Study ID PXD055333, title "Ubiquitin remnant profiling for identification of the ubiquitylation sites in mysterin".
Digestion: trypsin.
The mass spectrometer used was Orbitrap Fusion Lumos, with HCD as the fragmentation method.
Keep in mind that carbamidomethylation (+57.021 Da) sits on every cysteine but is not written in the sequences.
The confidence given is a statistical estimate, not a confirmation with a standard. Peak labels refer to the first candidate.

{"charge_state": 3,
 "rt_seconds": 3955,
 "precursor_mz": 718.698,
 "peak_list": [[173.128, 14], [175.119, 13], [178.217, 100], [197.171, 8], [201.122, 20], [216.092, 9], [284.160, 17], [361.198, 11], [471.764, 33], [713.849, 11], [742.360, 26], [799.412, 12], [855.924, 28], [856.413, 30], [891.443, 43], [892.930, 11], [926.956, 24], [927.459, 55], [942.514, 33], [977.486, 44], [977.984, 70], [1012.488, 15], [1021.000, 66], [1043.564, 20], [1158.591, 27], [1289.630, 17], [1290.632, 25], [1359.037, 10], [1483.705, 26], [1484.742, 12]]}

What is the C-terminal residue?
Residue: arginine (R).

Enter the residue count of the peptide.
The peptide has 18 residues.

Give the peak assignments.
173.128 [a2+], 175.119 [y1+], 201.122 [b2+], 284.160 [b3-H2O+], 361.198 [y2+], 471.764 [y6++], 713.849 [y10++], 742.360 [y11++], 855.924 [y13++], 891.443 [y14++], 926.956 [y15++], 942.514 [y6+], 977.486 [y16++], 977.984 [y16++ 13C], 1012.488 [y17-NH3++], 1021.000 [y17++], 1043.564 [y7+], 1158.591 [y8+], 1289.630 [y9+], 1290.632 [y9+ 13C], 1483.705 [y11+]

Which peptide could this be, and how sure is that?
LSTAANIGHMDTPK[+114.0429]ELWR
Match confidence: secure
Other candidates: nothing close

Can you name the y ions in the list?
y1, y2, y6, y7, y8, y9, y10, y11, y13, y14, y15, y16 and y17.

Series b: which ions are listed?
b2.

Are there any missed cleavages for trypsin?
None present.

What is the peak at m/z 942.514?
m/z 942.514 = y6+; the last 6 residues (PKELWR), charge 1+.